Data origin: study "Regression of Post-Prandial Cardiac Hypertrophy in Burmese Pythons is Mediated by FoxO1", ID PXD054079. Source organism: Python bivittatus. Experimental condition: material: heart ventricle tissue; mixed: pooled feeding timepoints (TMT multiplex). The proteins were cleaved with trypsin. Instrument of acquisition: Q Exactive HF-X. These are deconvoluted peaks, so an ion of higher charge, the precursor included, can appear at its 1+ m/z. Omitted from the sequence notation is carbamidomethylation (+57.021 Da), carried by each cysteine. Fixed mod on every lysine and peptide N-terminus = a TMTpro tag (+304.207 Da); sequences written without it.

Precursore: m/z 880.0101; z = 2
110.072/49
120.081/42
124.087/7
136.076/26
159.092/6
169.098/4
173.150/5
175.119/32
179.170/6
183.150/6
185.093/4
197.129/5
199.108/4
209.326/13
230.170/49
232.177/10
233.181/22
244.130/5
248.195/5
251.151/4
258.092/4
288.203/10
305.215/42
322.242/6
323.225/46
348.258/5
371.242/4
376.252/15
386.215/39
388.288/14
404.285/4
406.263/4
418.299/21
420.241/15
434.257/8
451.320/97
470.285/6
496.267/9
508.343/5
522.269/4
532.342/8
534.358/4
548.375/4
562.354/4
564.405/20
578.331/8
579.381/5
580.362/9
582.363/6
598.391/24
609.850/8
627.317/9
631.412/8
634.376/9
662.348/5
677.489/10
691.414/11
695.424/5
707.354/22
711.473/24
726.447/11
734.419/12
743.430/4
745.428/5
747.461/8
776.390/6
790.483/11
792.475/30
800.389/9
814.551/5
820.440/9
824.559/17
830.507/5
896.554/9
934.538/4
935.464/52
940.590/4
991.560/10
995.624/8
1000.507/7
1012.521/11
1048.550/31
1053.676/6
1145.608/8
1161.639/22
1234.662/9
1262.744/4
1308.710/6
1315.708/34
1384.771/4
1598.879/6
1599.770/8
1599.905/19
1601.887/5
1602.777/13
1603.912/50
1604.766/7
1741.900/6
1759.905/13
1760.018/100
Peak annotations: 120.081 -> Imm-F; 305.215 -> cleaved tag; 348.258 -> a1+; 376.252 -> b1+; 451.320 -> y1+; 598.391 -> y2+; 707.354 -> b4+; 711.473 -> y3+; 820.440 -> b5+; 824.559 -> y4+; 935.464 -> b6+; 1048.550 -> b7+; 1161.639 -> b8+; 1308.710 -> b9+
First choice: ASEDLDILFK
Probability correct: 0.99
Monoisotopic mass: 1758.0060 Da | Bond coverage: 7 of 9 | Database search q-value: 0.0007 | Organism: Python bivittatus | Measured neutral mass: 1758.006 Da | Residues whose order the peaks leave open: S2-D4